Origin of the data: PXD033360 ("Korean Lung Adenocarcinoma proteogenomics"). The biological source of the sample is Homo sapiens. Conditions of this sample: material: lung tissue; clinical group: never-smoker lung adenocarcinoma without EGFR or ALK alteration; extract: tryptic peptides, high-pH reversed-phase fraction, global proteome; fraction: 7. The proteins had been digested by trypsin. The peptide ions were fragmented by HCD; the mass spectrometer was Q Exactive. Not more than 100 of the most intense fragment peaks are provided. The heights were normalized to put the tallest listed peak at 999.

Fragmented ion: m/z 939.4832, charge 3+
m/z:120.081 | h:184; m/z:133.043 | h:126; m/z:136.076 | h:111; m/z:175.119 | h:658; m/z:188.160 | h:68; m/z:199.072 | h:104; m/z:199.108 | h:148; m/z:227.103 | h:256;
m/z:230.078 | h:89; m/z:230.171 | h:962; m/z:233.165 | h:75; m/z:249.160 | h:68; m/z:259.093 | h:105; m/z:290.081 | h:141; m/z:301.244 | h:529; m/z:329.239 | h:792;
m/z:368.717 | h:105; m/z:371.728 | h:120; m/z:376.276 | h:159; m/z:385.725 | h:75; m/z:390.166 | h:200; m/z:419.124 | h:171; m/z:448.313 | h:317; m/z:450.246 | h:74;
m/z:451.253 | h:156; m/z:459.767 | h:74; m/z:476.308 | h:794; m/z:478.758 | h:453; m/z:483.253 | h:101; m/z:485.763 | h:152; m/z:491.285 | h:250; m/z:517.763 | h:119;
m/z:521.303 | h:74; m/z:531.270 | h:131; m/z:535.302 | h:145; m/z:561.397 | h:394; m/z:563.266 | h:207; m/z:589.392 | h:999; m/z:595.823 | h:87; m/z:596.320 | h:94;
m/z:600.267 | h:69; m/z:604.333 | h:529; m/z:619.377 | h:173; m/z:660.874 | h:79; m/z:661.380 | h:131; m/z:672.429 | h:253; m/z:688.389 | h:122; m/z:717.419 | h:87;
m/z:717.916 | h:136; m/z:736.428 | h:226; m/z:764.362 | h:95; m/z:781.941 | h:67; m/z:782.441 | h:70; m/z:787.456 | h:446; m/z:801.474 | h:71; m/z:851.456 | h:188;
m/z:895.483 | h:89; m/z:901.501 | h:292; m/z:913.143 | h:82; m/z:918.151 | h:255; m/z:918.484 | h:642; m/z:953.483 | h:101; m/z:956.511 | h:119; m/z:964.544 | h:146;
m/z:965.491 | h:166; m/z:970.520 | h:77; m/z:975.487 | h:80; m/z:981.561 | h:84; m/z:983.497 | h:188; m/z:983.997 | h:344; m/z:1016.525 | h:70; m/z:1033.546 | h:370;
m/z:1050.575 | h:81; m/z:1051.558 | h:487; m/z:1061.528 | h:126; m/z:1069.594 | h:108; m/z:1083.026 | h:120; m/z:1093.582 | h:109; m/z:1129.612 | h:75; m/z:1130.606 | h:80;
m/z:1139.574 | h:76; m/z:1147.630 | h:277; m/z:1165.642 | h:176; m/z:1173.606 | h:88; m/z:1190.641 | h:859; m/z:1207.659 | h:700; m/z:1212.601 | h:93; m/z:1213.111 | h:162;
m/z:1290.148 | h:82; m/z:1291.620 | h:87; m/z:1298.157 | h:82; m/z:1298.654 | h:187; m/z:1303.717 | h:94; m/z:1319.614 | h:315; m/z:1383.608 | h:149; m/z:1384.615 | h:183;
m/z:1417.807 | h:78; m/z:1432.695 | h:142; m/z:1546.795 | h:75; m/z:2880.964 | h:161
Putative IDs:
* (tmt)-VFIM(ox)DNC(cam)EELIPEYLNFIRGV - 0.90
Modified residues: a TMT 6/10/11-plex tag on the N-terminus, oxidation on M4 and carbamidomethylation on C7
Calculated mass: 2815.4128 Da
Precursor mass error: +5.3 ppm
Explained intensity: 62%
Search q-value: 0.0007
From protein: Heat shock protein HSP 90-alpha (HSP90AA1, P07900)
Observed mass: 2815.428 Da
Residues whose order the peaks leave open: C7-E8, P12-E13, Y14-V21
Matched peaks: 120.081 [immonium F], 133.043 [immonium C(cam)], 136.076 [immonium Y], 230.171 [cleaved tag], 301.244 [a1], 329.239 [b1], 390.166 [int. PEY], 419.124 [int. C(cam)EE], 448.313 [a2], 476.308 [b2], 491.285 [y8²⁺], 561.397 [a3], 589.392 [b3], 595.823 [y10-NH3²⁺], 596.320 [y10-NH3²⁺ M+1], 604.333 [y10²⁺], 660.874 [y11²⁺], 672.429 [b4-CH4SO], 688.389 [y6-NH3], 717.419 [y12²⁺], 717.916 [y12²⁺ M+1], 736.428 [b4], 764.362 [int. PEYLNF], 781.941 [y13²⁺], 782.441 [y13²⁺ M+1], 787.456 [b5-CH4SO], 801.474 [y7-NH3], 851.456 [b5], 901.501 [b6-CH4SO], 918.151 [p-CH4SO³⁺], 918.484 [p-CH4SO³⁺ M+1], 964.544 [y8-NH3], 965.491 [b6], 981.561 [y8], 983.497 [y16²⁺], 983.997 [y16²⁺ M+1], 1061.528 [b7-CH4SO], 1093.582 [y9-NH3], 1190.641 [y10-NH3], 1207.659 [y10], 1303.717 [y11-NH3], 1319.614 [b9-CH4SO], 1383.608 [b9], 1384.615 [b9 M+1]